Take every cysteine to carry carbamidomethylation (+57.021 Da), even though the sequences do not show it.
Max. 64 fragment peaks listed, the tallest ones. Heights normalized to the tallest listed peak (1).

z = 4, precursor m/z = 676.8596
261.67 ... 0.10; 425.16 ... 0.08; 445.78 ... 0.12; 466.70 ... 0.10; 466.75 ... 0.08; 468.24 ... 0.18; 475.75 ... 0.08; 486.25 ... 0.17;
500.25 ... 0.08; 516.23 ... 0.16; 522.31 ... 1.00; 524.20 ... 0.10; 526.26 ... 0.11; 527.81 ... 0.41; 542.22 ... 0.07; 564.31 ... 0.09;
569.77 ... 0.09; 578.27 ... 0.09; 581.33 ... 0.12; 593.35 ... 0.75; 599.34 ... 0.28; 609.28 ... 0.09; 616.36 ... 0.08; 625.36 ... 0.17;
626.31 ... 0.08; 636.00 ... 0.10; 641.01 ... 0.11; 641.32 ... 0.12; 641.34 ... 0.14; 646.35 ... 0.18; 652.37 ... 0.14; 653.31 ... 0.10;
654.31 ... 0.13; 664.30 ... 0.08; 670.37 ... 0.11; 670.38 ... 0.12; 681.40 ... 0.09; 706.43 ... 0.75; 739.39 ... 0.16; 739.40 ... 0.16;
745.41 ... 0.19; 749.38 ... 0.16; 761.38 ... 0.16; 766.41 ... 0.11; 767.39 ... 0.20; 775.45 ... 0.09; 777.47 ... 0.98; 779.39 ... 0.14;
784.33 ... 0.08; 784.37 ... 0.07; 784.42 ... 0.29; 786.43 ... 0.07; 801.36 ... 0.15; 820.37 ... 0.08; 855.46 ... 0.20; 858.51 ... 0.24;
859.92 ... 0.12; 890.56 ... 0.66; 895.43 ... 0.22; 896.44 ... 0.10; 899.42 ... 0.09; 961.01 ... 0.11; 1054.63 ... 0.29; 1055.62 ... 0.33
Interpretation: EDKIIANPNCSTIQMVLALAPLHR (prob. 0.99)
Elemental formula: C117H198N34O35S2; Calculated monoisotopic mass: 2703.4200 Da; Error: -4.0 ppm; Intensity explained: 55%; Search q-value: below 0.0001; Neutral mass: 2703.409 Da
Identified fragments:
ion	m/z
y4	522.31
y5 +A	593.35
y6 +L	706.43
y7 +A	777.47
y8 +L	890.56
y8²⁺	445.78
y12²⁺	681.40
y14²⁺ +ST	775.45
y15²⁺ +C	855.46
y17²⁺ +PN	961.01
y17³⁺	641.01
b4	486.25
b5 +I	599.34
b6 +A	670.38
b7 +N	784.42
b10²⁺ +PNC	578.27
y11-NH3²⁺	616.36
b4-H2O	468.24
b5-H2O	581.33
b6-H2O	652.37
b7-H2O	766.41
b7-NH3	767.39
b14-NH3²⁺	784.37
b16-NH3²⁺	899.42

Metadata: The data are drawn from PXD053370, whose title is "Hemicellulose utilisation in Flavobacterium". Organism of origin: Flavobacterium sp. F52. Conditions of this sample: strain: DSM2064 (UW101); material: whole cells; medium: minimal A medium with glucose. Protease used: trypsin. Instrument | Orbitrap Fusion.